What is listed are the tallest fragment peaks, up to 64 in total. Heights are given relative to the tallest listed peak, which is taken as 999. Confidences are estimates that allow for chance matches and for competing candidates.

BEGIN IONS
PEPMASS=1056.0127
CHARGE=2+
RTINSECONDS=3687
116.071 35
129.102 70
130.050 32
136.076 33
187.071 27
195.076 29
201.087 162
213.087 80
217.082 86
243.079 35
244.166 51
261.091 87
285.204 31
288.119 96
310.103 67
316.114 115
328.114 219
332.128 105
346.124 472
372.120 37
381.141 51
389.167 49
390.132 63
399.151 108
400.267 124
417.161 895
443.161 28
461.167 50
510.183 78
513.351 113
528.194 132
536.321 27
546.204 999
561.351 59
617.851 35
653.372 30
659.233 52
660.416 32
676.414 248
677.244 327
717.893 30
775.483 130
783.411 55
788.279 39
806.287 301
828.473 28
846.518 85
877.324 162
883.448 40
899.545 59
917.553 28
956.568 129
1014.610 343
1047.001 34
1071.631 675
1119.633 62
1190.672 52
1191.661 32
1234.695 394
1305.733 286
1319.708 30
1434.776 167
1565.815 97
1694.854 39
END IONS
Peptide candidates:
#1 [Acetyl]-STDAEMEAYGPAAVYLRKP (99%)
Mods: acetylation on the N-terminus
Elemental formula: C93H143N23O31S
Monoisotopic mass: 2110.0041 Da
Mass error: +3.2 ppm
Bond coverage: 17 of 18
Order taken from the database: T2-D3
Labelled peaks: 546.204 is b5, 417.161 is b4, 1071.631 is y10, 346.124 is b3, 1234.695 is y11, 1014.610 is y9, 677.244 is b6, 806.287 is b7, 1305.733 is y12, 676.414 is y5, 328.114 is b3-H2O, 1434.776 is y13, 201.087 is int. AE, 877.324 is b8, 528.194 is b5-H2O, 775.483 is y6, 400.267 is y3, 316.114 is int. DAE, 513.351 is y4, 399.151 is b4-H2O, 332.128 is int. AEM, 1565.815 is y14, 288.119 is int. TDA, 261.091 is int. EM, 217.082 is int. TD, 846.518 is y7, 213.087 is b2-H2O, 390.132 is int. EME, 561.351 is int. YLRK, 783.411 is y14 2+, 659.233 is b6-H2O, 244.166 is y2, 461.167 is int. AEME, 389.167 is a4, 883.448 is y16 2+, 788.279 is b7-H2O, 1694.854 is y15, 372.120 is int. EME-H2O, 243.079 is int. EM-H2O, 116.071 is y1, 617.851 is y11 2+, 1047.001 is precursor-H2O 2+, 136.076 is imm. Y, 130.050 is b1, 285.204 is int. RK, 653.372 is y12 2+, 717.893 is y13 2+, 917.553 is y8, 536.321 is y10 2+, 187.071 is int. DA

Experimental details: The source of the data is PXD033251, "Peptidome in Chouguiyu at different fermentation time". The sample derives from Siniperca chuatsi. Conditions of this sample: material: fermented fish (Chouguiyu); treatment: spontaneous fermentation; time: 8 days fermentation; extract: peptide extract (0.01 M HCl, ethanol deproteinised). Digestion protocol: none (no protease). Instrument: Q Exactive HF, HCD.